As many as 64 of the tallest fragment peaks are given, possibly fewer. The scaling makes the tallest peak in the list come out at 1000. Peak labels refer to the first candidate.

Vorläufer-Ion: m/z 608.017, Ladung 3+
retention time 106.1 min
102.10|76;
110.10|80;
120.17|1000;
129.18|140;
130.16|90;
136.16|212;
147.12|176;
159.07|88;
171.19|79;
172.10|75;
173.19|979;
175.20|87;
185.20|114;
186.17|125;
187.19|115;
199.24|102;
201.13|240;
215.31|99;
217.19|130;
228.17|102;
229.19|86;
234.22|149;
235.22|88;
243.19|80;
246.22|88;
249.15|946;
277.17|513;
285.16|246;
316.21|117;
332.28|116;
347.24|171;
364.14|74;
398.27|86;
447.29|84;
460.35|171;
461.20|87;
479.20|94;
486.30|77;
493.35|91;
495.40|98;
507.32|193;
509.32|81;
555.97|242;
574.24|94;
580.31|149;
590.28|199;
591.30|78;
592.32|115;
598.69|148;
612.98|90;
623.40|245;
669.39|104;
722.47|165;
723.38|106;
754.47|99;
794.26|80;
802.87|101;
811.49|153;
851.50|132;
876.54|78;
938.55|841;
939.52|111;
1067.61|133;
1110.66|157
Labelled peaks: 110.10 is immonium H; 120.17 is immonium F; 129.18 is y1-H2O; 147.12 is y1; 159.07 is immonium W; 173.19 is a2; 201.13 is b2; 228.17 is y2-H2O; 246.22 is y2; 507.32 is y8^2; 555.97 is y9^2; 580.31 is b6-H2O; 612.98 is y10^2; 623.40 is b11^2; 669.39 is y11^2; 754.47 is y13^2; 811.49 is y14^2; 876.54 is y7; 1110.66 is y9
Top hit: SINGLINPHWLFALVK
Probability correct: 99%
Competing matches: none
Formula: C88H136N22O20; Theoretical neutral mass: 1821.0301 Da; Bonds covered: 10 of 15; Measured neutral mass: 1821.029 Da; Residues whose order the peaks leave open: S1-I2, G4-L5, W10-L11, F12-L14

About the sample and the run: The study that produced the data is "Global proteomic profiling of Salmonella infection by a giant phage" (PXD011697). The sample derives from Salmonella phage SPN3US. Conditions of this sample: material: cells; medium: M9CA medium with glucose. Digestion was done with trypsin. MS instrument: Orbitrap Fusion Lumos. The fragment scans are low resolution (about ±0.5 m/z).